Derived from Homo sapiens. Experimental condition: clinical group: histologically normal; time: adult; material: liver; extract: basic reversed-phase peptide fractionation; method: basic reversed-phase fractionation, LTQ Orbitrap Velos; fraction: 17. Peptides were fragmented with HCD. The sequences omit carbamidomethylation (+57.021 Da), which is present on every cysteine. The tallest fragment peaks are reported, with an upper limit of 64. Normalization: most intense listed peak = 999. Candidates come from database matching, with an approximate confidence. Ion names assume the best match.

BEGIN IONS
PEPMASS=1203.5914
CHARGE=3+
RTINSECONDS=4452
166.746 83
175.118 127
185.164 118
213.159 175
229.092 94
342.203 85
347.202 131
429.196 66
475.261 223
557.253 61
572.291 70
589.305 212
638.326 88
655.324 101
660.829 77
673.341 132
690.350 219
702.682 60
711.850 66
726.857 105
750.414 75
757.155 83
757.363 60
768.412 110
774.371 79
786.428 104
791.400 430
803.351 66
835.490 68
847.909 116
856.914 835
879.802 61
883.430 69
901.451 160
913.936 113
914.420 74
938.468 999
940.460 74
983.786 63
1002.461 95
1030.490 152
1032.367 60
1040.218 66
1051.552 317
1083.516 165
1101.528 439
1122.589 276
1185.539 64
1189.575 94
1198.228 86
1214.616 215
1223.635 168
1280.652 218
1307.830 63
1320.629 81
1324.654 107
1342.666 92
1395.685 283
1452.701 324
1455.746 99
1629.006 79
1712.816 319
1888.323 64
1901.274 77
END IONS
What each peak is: 175.118 y1, 185.164 a2, 213.159 b2, 229.092 internal-NN, 342.203 b3, 347.202 y3, 429.196 internal-LDEA, 475.261 y5, 572.291 b5, 589.305 y6, 655.324 b6-H2O, 673.341 b6, 690.350 y7, 726.857 y15++, 768.412 b7-H2O, 774.371 y8-NH3, 786.428 b7, 791.400 y8, 847.909 y17-H2O++, 856.914 y17++, 883.430 b8-H2O, 901.451 b8, 913.936 y18++, 938.468 y9, 1030.490 b9, 1051.552 y10, 1083.516 b10-H2O, 1101.528 b10, 1122.589 y11, 1189.575 y23-NH3++, 1214.616 b11, 1223.635 y12, 1280.652 y13, 1324.654 b12-H2O, 1342.666 b12, 1395.685 y14, 1452.701 y15, 1455.746 b13, 1712.816 y17
Leading candidate: VLETETLDEAIQIVNNNPYGN[Deamidated]GTAIFTTNGATAR
Estimated confidence: 99%
Formula: C155H246N42O57
Monoisotopic mass: 3607.7642 Da
Matched intensity: 82%
Bond coverage: 26 of 33
Species: Homo sapiens